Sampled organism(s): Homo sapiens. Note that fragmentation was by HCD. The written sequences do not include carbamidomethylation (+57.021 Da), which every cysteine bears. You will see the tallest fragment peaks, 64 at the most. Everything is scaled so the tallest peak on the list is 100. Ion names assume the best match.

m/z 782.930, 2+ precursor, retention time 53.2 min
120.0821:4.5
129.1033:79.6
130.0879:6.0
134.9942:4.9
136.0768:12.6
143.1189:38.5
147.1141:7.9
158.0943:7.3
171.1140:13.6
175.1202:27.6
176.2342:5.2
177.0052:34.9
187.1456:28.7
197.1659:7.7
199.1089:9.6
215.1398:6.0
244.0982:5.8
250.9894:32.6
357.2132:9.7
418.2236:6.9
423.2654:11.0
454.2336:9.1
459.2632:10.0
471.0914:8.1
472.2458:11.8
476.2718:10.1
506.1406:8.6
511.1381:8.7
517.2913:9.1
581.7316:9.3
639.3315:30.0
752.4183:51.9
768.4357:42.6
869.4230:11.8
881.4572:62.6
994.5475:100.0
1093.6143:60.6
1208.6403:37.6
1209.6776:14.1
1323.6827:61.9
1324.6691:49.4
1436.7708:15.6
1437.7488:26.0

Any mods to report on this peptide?
No.

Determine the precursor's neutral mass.
Multiplying (m/z − 1.00728) by 2 gives a neutral mass of 1563.845 Da.

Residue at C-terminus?
R, that is, arginine.

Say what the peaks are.
y1 175.1202, y4 476.2718, y5 639.3315, y6 752.4183, y7 881.4572, y8 994.5475, y9 1093.6143, y10 1208.6403, y11 1323.6827, y12 1436.7708, b3 357.2132, b4 472.2458, y1-NH3 158.0943, b4-H2O 454.2336, int. GI-CO 143.1189, int. GI 171.1140, Y immonium 136.0768

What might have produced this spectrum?
KIDDVLELYMGIR
Certainty: 99%

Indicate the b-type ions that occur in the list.
b3 and b4.

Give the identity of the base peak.
The signal at m/z 994.5475 corresponds to y8, namely the last 8 residues (LELYMGIR), charge 1+.